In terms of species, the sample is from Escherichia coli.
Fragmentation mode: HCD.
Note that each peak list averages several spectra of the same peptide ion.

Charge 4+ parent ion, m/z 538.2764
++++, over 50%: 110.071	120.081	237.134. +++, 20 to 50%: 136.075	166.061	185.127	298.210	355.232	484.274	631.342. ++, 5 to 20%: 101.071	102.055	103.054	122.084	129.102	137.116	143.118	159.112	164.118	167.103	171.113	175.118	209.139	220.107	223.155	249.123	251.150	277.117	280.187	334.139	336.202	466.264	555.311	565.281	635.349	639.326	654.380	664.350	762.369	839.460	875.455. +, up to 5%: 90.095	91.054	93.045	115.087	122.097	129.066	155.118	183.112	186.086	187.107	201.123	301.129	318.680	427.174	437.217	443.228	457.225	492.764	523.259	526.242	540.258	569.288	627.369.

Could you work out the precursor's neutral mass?
2149.076 Da, which is the difference m/z − 1.00728 multiplied by 4.

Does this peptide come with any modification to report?
Yes, it is modified: a heavy SILAC label on R19.

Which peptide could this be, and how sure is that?
- VHVMSHALHYGTSVFEGIR[Label:13C(6)15N(4)]: almost certain, 99%

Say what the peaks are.
120.081 is F immonium, 110.071 is H immonium, 237.134 is b2, 185.127 is y1, 298.210 is y2, 355.232 is y3, 631.342 is y5, 484.274 is y4, 136.075 is Y immonium, 336.202 is b3, 209.139 is a2, 159.112 is SV-CO internal, 143.118 is GI-CO internal, 251.150 is LH internal, 102.055 is E immonium, 334.139 is FEG internal, 223.155 is LH-CO internal, 249.123 is FE-CO internal, 875.455 is b8, 171.113 is GI internal, 277.117 is FE internal, 466.264 is y4-H2O, 762.369 is b7, 301.129 is HY internal, 187.107 is SV internal, 427.174 is MSHA internal